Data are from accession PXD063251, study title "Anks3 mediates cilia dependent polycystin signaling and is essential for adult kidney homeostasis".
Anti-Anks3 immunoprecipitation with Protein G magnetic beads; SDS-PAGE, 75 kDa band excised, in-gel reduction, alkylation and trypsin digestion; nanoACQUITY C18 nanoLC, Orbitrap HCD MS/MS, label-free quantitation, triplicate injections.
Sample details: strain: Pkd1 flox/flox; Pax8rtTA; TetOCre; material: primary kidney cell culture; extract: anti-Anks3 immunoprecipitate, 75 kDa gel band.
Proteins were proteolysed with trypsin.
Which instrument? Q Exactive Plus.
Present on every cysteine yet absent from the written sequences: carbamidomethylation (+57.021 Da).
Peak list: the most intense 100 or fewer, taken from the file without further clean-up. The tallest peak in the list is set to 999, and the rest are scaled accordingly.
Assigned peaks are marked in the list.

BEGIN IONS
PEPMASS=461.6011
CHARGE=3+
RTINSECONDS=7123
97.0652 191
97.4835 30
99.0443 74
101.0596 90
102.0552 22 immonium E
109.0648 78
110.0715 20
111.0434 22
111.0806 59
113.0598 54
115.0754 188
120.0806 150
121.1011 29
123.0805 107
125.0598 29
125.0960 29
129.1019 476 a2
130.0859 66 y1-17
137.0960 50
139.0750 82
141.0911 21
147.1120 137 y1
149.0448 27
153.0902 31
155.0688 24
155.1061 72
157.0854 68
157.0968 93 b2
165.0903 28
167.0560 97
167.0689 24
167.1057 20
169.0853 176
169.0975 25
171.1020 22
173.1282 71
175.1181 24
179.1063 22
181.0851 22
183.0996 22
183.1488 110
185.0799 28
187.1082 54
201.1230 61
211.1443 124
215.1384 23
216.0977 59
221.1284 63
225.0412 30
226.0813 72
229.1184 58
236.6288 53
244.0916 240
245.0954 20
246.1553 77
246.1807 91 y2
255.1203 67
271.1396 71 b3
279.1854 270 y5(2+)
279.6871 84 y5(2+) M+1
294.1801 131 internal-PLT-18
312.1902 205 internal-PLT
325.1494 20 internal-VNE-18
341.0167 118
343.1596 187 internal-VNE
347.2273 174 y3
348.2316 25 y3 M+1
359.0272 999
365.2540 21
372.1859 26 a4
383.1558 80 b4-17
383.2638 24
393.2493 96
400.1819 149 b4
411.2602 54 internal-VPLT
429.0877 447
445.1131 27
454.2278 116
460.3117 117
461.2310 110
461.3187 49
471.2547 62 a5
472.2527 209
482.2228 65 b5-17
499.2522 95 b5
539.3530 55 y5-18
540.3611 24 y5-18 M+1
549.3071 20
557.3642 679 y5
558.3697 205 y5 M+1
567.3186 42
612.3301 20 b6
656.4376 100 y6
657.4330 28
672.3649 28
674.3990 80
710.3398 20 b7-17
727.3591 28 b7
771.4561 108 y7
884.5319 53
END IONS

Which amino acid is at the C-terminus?
Lysine (K).

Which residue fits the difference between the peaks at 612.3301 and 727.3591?
Observed difference: 115.0290. Matching residue: aspartate (D). Residue mass: 115.0269.

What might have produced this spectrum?
1. GVNEVLDVPLTVK, probability 0.99

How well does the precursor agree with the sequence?
Calculation gives m/z 461.6012, hence an error of -0.2 ppm.

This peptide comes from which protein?
tRNA-dihydrouridine(47) synthase [NAD(P)(+)] (Dus3l, A0A0R4IZY9), residues 410 to 422.

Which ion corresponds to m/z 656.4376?
The signal at m/z 656.4376 corresponds to y6, namely the last 6 residues (VPLTVK), charge 1+.

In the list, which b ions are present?
b2, b3, b4, b5, b6 and b7.